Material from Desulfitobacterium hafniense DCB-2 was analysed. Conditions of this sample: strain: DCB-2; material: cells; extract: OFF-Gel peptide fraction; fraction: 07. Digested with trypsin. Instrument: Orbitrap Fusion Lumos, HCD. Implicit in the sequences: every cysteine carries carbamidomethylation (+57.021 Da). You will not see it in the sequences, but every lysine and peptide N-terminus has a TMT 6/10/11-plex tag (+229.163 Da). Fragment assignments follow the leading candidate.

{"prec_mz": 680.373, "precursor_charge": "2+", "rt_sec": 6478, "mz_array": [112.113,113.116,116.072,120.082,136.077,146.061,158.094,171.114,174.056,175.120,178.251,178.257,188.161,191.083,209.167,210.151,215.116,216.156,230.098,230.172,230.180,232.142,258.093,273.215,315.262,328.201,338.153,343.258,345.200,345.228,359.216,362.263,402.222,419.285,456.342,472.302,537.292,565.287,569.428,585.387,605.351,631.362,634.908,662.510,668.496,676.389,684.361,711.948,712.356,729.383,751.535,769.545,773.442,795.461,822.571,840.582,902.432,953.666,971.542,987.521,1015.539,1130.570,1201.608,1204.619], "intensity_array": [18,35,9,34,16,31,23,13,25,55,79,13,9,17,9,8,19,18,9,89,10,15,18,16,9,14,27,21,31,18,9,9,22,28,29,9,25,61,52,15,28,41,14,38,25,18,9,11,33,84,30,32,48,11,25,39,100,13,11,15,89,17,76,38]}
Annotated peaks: y1 at 175.120, y2 at 232.142, y3 at 345.228, y6 at 795.461, y8 at 1015.539, b1 at 345.200, b2 at 402.222, b3 at 565.287, b4 at 712.356, b5 at 902.432, y1-17 at 158.094, y2-17 at 215.116, y3-17 at 328.201, y5-17 at 631.362, a3 at 537.292, a4 at 684.361, Imm-F at 120.082, Imm-Y at 136.077, whole tag at 230.172
Rank 1: DGYFW(kyn)ILGR
P(correct): 90%
Mods: oxidation to kynurenine on W5
Elemental formula: C62[13C]4H95N14[15N]O16
From protein: Acetyl-coenzyme A synthetase (acsA, B8FTY5)
Location: 505-513
Species: Desulfitobacterium hafniense
Measured neutral mass: 1358.731 Da